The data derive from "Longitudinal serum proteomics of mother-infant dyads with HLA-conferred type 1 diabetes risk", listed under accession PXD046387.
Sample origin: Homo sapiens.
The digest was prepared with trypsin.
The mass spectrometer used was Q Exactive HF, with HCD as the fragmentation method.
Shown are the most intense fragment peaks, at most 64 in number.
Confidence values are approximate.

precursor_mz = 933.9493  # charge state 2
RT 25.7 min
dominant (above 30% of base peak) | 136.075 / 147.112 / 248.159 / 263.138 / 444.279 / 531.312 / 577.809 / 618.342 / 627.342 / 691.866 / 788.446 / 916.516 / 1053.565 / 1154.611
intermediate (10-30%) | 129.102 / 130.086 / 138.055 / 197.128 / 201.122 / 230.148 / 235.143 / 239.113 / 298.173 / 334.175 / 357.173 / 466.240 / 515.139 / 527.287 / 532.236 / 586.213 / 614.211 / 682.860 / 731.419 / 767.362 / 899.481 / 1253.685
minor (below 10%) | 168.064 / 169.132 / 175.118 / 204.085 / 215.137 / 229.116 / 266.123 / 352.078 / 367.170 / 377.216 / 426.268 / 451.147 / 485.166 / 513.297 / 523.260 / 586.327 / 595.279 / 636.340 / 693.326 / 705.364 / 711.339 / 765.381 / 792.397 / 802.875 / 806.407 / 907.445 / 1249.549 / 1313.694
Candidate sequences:
1. VYAC(+47.98)EVTHQGLSSPVTK, probability 0.90
Modifications: trioxidation on C4; Chemical formula: C79H127N21O29S; Calculated mass: 1865.8829 Da
Fragment matches:
129.10	y(1)-H2O+
130.09	y(1)-NH3+
136.08	imm(Y)
147.11	y(1)+
169.13	PV-CO internal
197.13	PV internal
201.12	VT internal
229.12	EV internal
230.15	y(2)-H2O+
235.14	a(2)+
239.11	TH internal
248.16	y(2)+
263.14	b(2)+
266.12	HQ internal
298.17	PVT internal
334.18	b(3)+
352.08	AC(+47.98)E internal
367.17	THQ internal
426.27	y(4)-H2O+
444.28	y(4)+
451.15	AC(+47.98)EV internal
466.24	VTHQ internal
485.17	b(4)+
513.30	y(5)-H2O+
515.14	YAC(+47.98)E internal
527.29	y(10)++
531.31	y(5)+
577.81	y(11)++
586.21	a(5)+
614.21	b(5)+
618.34	y(6)+
627.34	y(12)++
682.86	y(13)-H2O++
691.87	y(13)++
767.36	y(14)++
788.45	y(8)+
802.88	y(15)++
899.48	y(9)-NH3+
1053.57	y(10)+
1154.61	y(11)+
1249.55	b(11)+
1253.69	y(12)+